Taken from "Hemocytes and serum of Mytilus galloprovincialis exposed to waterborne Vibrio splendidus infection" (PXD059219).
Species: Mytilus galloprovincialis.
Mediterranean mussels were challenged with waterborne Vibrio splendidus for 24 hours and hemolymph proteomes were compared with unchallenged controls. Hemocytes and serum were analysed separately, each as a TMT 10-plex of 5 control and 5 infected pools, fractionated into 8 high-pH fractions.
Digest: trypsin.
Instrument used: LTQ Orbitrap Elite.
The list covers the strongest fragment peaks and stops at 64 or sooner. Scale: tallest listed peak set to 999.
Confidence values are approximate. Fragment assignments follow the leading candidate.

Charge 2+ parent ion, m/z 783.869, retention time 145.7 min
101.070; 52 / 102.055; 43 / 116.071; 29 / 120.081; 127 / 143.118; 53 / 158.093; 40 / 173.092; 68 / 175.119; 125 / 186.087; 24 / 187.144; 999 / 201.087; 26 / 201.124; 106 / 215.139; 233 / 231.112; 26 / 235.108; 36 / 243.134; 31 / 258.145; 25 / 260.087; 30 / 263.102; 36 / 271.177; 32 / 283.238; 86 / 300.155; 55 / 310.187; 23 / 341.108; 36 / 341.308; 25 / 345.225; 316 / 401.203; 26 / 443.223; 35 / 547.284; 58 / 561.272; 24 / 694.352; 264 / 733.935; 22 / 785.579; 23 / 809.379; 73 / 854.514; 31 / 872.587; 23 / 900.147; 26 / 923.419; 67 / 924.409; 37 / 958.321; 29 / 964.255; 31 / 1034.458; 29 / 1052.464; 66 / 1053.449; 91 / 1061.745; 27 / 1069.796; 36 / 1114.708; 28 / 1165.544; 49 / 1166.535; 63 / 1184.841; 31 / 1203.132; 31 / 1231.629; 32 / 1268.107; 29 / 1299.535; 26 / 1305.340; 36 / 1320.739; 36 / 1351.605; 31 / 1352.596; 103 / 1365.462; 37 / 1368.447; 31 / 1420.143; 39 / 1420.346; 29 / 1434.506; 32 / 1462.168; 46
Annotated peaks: 175.119 y1 +R, 345.225 y3 +GL, 547.284 y5 +SD, 694.352 y6 +F, 809.379 y7 +D, 924.409 y8 +N[Deamidated], 1053.449 y9 +E, 1166.535 y10 +L, 1352.596 y12 +AD, 215.139 b2 +TI, 401.203 b4 +AD, 158.093 y1-NH3, 271.177 y2-NH3, 443.223 y4-NH3, 187.144 a2, 235.108 internal FS, 243.134 internal LE, 260.087 internal SDG, 263.102 internal DF, 300.155 internal IAD, 102.055 E immonium, 120.081 F immonium
Ranked matches:
- TIADLEN[Deamidated]DFSDGLR (55%)
Neutral mass: 1565.723 Da